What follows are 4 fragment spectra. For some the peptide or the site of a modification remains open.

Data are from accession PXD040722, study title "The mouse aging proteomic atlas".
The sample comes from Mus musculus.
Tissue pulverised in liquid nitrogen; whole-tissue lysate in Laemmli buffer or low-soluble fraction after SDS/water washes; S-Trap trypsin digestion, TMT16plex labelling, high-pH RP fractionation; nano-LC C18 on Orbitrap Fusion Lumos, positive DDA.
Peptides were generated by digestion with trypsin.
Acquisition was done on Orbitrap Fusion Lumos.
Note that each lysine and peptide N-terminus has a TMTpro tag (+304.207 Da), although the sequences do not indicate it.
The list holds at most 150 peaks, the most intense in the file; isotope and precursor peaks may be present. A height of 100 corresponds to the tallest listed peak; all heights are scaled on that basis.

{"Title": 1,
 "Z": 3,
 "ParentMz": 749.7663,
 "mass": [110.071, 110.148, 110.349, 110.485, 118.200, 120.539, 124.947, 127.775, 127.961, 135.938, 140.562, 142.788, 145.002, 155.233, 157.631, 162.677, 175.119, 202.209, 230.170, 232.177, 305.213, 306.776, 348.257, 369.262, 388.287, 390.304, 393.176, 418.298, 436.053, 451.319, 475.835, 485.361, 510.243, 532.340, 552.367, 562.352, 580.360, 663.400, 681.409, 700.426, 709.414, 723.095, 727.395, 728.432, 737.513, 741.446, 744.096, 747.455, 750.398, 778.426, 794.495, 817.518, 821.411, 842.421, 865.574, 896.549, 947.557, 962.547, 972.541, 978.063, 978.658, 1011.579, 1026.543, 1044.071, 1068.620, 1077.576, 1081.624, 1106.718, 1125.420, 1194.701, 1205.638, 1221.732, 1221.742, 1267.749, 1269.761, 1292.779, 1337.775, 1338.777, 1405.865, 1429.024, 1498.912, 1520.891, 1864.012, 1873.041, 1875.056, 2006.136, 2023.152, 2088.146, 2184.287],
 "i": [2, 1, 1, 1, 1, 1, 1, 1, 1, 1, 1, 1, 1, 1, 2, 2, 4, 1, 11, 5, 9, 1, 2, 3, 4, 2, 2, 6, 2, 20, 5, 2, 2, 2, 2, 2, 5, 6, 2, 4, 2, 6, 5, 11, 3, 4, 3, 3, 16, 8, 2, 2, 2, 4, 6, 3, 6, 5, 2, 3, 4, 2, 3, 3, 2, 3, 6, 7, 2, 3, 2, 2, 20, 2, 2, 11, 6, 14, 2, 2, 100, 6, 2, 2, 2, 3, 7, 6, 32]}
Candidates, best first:
1) KQIQDAIDM(ox)EK (almost certain, 99%)
Modifications: oxidation on M9; Chemical formula: C79[13C]21H170N18[15N]6O30S; Cleavages seen: 10 of 10; From protein: ATP synthase peripheral stalk subunit b, mitochondrial (Atp5pb, Q9CQQ7); Position in protein: 144-154; Taxon: Mus musculus
Peak labels:
- 451.319: y(1)
- 580.360: y(2)
- 727.395: y(3)
- 842.421: y(4)
- 1026.543: y(6)
- 737.513: b(1)
- 369.262: b(1) 2+
- 865.574: b(2)
- 978.658: b(3)
- 1106.718: b(4)
- 1221.742: b(5)
- 1292.779: b(6)
- 1405.865: b(7)
- 1520.891: b(8)
- 562.352: y(2)-H2O
- 663.400: y(3)-CH4SO
- 778.426: y(4)-CH4SO
- 962.547: y(6)-CH4SO
- 1077.576: y(7)-CH4SO
- 1205.638: y(8)-CH4SO
- 728.432: precursor-CH4SO 3+
- 744.096: precursor-NH3 3+
- 305.213: whole tag

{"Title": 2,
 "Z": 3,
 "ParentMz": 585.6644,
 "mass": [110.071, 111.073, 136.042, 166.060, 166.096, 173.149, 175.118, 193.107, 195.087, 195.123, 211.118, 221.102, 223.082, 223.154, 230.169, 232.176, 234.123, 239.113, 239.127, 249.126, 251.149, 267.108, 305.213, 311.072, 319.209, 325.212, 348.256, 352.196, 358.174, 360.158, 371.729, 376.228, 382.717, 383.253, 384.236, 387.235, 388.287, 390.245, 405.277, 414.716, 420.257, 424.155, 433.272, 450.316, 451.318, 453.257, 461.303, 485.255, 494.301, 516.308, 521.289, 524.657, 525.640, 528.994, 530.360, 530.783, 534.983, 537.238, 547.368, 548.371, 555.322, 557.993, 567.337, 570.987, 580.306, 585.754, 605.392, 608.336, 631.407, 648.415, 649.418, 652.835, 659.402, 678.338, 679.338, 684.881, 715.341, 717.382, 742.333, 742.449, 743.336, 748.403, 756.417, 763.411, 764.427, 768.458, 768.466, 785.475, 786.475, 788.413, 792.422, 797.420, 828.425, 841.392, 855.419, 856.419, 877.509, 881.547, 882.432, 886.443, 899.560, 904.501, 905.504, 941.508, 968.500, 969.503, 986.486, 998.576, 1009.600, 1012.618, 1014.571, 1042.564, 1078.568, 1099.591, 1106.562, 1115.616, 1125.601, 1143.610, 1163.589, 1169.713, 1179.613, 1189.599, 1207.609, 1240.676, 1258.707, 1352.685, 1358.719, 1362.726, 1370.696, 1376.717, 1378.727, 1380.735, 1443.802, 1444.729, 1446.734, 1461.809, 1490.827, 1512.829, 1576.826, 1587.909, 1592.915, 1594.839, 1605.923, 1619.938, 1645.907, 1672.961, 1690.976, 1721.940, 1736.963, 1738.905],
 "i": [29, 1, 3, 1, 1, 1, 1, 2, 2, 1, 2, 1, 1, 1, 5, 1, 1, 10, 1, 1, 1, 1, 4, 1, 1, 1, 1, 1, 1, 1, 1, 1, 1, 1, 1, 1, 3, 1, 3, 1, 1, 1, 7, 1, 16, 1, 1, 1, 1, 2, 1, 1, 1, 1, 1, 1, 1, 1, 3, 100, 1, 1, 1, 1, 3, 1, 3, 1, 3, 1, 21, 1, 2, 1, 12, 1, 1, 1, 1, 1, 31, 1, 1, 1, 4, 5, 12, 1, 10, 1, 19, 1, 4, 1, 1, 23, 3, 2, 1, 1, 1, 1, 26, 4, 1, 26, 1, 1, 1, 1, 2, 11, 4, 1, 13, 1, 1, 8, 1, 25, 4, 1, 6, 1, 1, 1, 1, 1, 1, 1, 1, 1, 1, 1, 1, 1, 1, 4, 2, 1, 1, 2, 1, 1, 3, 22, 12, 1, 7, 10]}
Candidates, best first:
1) QM(ox)M(diox)LIHTPK (highly likely, 90%)
Modifications: oxidation on M2 and dioxidation on M3; Chemical formula: C64[13C]14H133N15[15N]4O21S2; Cleavages seen: 8 of 8
Peak labels:
- 451.318: y(1)
- 548.371: y(2)
- 649.418: y(3)
- 325.212: y(3) 2+
- 786.475: y(4)
- 899.560: y(5)
- 433.272: b(1)
- 580.306: b(2)
- 743.336: b(3)
- 856.419: b(4)
- 969.503: b(5)
- 1106.562: b(6)
- 1207.609: b(7)
- 652.835: b(8) 2+
- 530.360: y(2)-H2O
- 631.407: y(3)-H2O
- 768.466: y(4)-H2O
- 881.547: y(5)-H2O
- 1258.707: y(8)-CH4SO
- 516.308: b(2)-CH4SO
- 679.338: b(3)-CH4SO
- 792.422: b(4)-CH4SO
- 905.504: b(5)-CH4SO
- 1042.564: b(6)-CH4SO
- 1143.610: b(7)-CH4SO
- 1189.599: b(7)-H2O
- 405.277: a(1)
- 715.341: a(3)
- 828.425: a(4)
- 941.508: a(5)
- 1078.568: a(6)
- 1179.613: a(7)
- 211.118: internal-HT-CO
- 221.102: internal-HT-H2O
- 223.154: internal-IH-CO
- 239.113: internal-HT
- 251.149: internal-IH
- 311.072: internal-M(ox)M(diox)
- 352.196: internal-IHT
- 424.155: internal-M(ox)M(diox)L
- 537.238: internal-M(ox)M(diox)LI
- 110.071: Imm-H
- 305.213: whole tag
- 111.073: Imm-H isotope

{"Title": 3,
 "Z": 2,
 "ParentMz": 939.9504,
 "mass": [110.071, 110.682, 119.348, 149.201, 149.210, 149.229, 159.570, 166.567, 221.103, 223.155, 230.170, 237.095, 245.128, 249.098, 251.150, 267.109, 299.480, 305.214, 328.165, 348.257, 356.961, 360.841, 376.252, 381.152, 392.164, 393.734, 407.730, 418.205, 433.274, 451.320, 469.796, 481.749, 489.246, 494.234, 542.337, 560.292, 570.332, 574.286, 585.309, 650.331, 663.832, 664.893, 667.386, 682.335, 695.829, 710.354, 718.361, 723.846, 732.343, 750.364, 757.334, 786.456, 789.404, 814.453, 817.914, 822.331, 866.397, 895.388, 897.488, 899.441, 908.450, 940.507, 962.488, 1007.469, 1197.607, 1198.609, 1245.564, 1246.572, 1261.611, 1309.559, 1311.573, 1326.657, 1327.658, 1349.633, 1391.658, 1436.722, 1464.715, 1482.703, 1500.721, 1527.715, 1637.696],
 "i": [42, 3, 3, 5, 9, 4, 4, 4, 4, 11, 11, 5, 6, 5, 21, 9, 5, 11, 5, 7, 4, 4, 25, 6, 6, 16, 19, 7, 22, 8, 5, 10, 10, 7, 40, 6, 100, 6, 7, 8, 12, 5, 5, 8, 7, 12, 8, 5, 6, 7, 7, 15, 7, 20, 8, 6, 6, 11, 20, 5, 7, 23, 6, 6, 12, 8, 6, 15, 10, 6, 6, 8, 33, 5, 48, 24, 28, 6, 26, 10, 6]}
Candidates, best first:
1) AGHPFM(ox)WNEHLGY (more likely than not, 80%)
2) AGHPFMW(ox)NEHLGY (less likely, 20%)
Same sequence; the site is what is uncertain.
From protein: Creatine kinase M-type (Ckm, P07310); Position in protein: 267-279; Taxon: Mus musculus
Peak labels for the first candidate:
- 489.246: y(4)
- 1309.559: y(10)
- 376.252: b(1)
- 433.274: b(2)
- 570.332: b(3)
- 667.386: b(4)
- 814.453: b(5)
- 574.286: b(7) 2+
- 1261.611: b(8)
- 695.829: b(9) 2+
- 1527.715: b(10)
- 1245.564: y(10)-CH4SO
- 897.488: b(6)-CH4SO
- 1197.607: b(8)-CH4SO
- 1326.657: b(9)-CH4SO
- 348.257: a(1)
- 542.337: a(3)
- 786.456: a(5)
- 381.152: internal-NEH
- 392.164: internal-PFM(ox)
- 494.234: internal-NEHL
- 110.071: Imm-H
- 305.214: whole tag
- 1198.609: b(8)-CH4SO isotope

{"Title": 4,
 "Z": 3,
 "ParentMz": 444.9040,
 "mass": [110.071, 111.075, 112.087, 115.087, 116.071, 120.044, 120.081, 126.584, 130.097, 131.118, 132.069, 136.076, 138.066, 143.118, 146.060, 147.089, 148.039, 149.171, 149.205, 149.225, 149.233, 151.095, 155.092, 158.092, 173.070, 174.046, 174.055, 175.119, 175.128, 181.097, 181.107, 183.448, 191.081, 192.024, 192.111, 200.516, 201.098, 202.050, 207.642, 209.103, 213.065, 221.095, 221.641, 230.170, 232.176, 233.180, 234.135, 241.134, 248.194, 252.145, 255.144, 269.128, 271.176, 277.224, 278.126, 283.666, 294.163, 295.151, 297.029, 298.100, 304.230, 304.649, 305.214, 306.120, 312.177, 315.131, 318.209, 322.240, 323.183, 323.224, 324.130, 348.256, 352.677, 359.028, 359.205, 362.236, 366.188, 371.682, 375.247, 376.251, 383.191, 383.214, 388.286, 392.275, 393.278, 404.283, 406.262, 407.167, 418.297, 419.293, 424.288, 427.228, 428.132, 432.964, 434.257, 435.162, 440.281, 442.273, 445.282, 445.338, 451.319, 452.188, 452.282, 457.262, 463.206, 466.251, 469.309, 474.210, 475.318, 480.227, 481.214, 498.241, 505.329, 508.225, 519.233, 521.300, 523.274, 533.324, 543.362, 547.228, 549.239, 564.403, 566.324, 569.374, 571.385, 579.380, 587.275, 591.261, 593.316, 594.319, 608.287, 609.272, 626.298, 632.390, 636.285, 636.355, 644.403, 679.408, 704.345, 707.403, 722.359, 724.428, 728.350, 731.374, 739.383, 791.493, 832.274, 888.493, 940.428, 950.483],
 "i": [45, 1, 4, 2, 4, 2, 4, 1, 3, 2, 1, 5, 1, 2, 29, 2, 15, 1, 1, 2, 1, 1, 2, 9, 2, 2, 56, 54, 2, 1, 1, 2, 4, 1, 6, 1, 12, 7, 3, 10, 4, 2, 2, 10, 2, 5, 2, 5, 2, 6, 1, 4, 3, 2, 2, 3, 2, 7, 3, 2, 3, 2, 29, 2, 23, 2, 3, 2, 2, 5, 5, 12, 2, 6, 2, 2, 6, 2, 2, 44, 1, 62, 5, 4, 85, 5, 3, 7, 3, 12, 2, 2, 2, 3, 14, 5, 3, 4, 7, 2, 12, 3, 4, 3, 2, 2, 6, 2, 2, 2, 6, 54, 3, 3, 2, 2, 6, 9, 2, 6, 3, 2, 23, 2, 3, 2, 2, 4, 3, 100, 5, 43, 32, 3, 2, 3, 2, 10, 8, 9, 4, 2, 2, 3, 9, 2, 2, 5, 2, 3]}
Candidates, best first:
1) AW(diox)LQDAHR (highly likely, 90%)
Modifications: dioxidation on W2; Chemical formula: C52[13C]7H90N16[15N]2O17; Cleavages seen: 7 of 7; From protein: Spectrin beta chain, erythrocytic (Sptb, P15508); Position in protein: 749-756; Taxon: Mus musculus
Peak labels:
- 175.119: y(1)
- 312.177: y(2)
- 383.214: y(3)
- 192.111: y(3) 2+
- 498.241: y(4)
- 626.298: y(5)
- 739.383: y(6)
- 376.251: b(1)
- 594.319: b(2)
- 707.403: b(3)
- 950.483: b(5)
- 158.092: y(1)-NH3
- 295.151: y(2)-NH3
- 366.188: y(3)-NH3
- 480.227: y(4)-H2O
- 481.214: y(4)-NH3
- 608.287: y(5)-H2O
- 609.272: y(5)-NH3
- 304.649: y(5)-H2O 2+
- 722.359: y(6)-NH3
- 940.428: y(7)-NH3
- 348.256: a(1)
- 566.324: a(2)
- 679.408: a(3)
- 181.107: internal-AH-CO
- 209.103: internal-AH
- 315.131: internal-QDA
- 324.130: internal-DAH
- 452.188: internal-QDAH
- 110.071: Imm-H
- 112.087: Imm-R-NH3
- 305.214: whole tag
- 111.075: Imm-H isotope